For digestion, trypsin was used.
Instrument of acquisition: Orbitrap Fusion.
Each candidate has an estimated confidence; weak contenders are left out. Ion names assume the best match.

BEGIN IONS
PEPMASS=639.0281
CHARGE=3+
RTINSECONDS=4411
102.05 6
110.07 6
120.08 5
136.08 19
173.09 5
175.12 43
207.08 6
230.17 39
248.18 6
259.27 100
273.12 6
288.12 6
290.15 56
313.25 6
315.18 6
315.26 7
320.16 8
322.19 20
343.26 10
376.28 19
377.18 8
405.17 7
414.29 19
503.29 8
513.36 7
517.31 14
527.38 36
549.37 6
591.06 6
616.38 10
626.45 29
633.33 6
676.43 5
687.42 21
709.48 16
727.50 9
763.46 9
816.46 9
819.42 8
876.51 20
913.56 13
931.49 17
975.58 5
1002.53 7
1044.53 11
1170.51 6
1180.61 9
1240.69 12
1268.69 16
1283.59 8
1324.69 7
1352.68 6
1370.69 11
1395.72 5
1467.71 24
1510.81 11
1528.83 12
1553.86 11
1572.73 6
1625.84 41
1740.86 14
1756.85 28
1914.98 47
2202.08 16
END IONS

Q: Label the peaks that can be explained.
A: 175.12 -> y1 +R, 517.31 -> y5, 616.38 -> y6 +V, 687.42 -> y7 +A, 816.46 -> y8 +E, 931.49 -> y9 +N[Deamidated], 1002.53 -> y10 +A, 414.29 -> b2 +[TMT6plex]-AL, 527.38 -> b3 +I, 626.45 -> b4 +V, 727.50 -> b5 +T, 913.56 -> b7 +AD, 315.18 -> y3-H2O, 1370.69 -> y14-H2O, 709.48 -> b5-H2O, 288.12 -> internal TAD, 102.05 -> immonium E, 230.17 -> whole tag

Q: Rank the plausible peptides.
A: [TMT6plex]-ALIVTADAN[Deamidated]EAVALSAR
Chance of being right: 98%

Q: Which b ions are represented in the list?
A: b2, b3, b4, b5 and b7.

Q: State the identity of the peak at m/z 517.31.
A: The peak at m/z 517.31 belongs to y5, i.e. the last 5 residues (ALSAR), charge 1+.

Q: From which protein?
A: Large ribosomal subunit protein uL4 (rplD, P42921), residues 152 to 168.

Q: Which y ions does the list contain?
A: y1, y5, y6, y7, y8, y9 and y10.